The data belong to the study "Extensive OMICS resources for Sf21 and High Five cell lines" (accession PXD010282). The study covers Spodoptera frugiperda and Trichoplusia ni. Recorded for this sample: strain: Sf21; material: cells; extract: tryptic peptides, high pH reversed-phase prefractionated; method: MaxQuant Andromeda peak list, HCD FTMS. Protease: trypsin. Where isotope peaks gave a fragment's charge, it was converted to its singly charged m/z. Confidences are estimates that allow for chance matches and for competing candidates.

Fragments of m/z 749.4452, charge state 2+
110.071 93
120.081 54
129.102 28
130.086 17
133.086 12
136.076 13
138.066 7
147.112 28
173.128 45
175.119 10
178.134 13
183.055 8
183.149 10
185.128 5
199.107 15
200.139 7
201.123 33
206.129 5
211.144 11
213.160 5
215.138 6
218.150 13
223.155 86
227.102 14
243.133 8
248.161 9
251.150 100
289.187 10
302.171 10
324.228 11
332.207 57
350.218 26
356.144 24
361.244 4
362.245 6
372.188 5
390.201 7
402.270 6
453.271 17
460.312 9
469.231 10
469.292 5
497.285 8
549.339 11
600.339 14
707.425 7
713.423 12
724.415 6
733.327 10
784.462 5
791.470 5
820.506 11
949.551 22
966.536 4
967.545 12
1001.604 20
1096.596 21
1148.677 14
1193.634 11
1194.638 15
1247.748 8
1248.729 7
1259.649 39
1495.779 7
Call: HLVFPLLEFLAAK 0.99
Modifications: none; Elemental formula: C75H116N16O16; Precursor mass error: +0.2 ppm; Intensity explained: 69%; Cleavages seen: 10 of 12; Neutral mass: 1496.876 Da; Order not fixed by the main ion series: H1-L2, P5-L6
Peak annotations: 110.071 imm. H | 120.081 imm. F | 129.102 y1-18 | 130.086 y1-17 | 147.112 y1 | 183.149 internal PL-28 | 185.128 internal LA | 200.139 y2-18 | 201.123 y2-17 | 211.144 internal PL | 213.160 internal LV | 215.138 internal LE-28 | 218.150 y2 | 223.155 a2 | 243.133 internal LE | 251.150 b2 | 289.187 y3 | 324.228 internal PLL | 332.207 b3-18 | 350.218 b3 | 372.188 internal LEF-18 | 390.201 internal LEF | 402.270 y4 | 453.271 internal PLLE | 469.292 a4 | 497.285 b4 | 549.339 y5 | 600.339 internal PLLEF | 707.425 b6 | 713.423 internal PLLEFL | 791.470 y7 | 820.506 b7 | 949.551 b8 | 1001.604 y9 | 1148.677 y10 | 1247.748 y11